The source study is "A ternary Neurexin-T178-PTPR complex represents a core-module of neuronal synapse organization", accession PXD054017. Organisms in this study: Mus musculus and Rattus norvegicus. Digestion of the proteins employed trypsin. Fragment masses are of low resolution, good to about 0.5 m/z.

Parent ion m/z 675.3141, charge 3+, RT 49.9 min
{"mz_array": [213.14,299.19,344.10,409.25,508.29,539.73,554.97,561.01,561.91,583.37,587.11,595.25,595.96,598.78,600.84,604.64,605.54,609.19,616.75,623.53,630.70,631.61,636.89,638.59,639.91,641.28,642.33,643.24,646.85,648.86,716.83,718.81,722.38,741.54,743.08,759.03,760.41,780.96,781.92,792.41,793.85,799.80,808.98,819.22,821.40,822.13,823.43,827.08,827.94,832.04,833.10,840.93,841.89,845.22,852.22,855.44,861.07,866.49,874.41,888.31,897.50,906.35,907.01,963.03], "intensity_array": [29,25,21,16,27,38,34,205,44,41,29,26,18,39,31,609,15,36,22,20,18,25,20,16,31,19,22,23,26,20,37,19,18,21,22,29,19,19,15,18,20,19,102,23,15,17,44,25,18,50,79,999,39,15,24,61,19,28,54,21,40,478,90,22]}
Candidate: VIMPM(ox)VM(ox)HTEAEDVSFR
Confidence: confident, 98%
Modifications: oxidation on M5 and oxidation on M7 | Formula: C86H138N22O28S3 | Matched intensity: 61% | Cleavages seen: 5 of 16 | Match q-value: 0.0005 | Order not fixed by the main ion series: P4-E10, A11-D13, V14-R17
Marked peaks: y4 = 508.29 | y7 = 823.43 | y14²⁺ = 840.93 | y14³⁺ = 561.01 | y15²⁺ = 906.35 | y15³⁺ = 604.64 | y16²⁺ = 963.03 | b2 = 213.14 | b3 = 344.10 | b13²⁺ = 759.03